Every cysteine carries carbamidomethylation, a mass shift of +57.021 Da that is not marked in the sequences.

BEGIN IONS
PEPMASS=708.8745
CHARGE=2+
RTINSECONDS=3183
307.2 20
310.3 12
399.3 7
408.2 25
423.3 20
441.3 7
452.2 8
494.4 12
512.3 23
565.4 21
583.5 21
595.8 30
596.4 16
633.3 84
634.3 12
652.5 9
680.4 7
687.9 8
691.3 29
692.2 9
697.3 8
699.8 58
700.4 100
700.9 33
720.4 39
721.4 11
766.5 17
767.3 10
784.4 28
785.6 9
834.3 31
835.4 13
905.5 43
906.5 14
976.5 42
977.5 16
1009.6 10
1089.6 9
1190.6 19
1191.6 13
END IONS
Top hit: IITIAANSPGATCK (99%)
Precursor error: -6.9 ppm; Matched intensity: 76%; Bonds covered: 10 of 13; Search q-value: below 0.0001; Protein's organism: Prymnesium parvum; Observed mass: 1415.734 Da
Interpreted peaks: 307.2 y2, 310.3 b3-18, 408.2 y3, 423.3 b4-18, 441.3 b4, 494.4 b5-18, 512.3 b5, 565.4 b6-18, 583.5 b6, 595.8 y12^2+, 633.3 y6, 634.3 y6 isotope, 652.5 y13^2+, 680.4 b7-17, 697.3 b7, 699.8 prec-18^2+, 720.4 y7, 721.4 y7 isotope, 766.5 b8-18, 784.4 b8, 785.6 b8 isotope, 834.3 y8, 835.4 y8 isotope, 905.5 y9, 906.5 y9 isotope, 976.5 y10, 977.5 y10 isotope, 1009.6 b11, 1089.6 y11, 1190.6 y12, 1191.6 y12 isotope

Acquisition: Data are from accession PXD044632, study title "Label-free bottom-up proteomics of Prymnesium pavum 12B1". The origin of the sample is Prymnesium parvum. Experimental condition: strain: 12B1; material: lyophilized cell pellet; extract: tryptic peptides (urea/SDS lysate). Protease: trypsin. Data were collected with CID fragmentation on Orbitrap Fusion. Fragment m/z values are accurate only to about 0.5.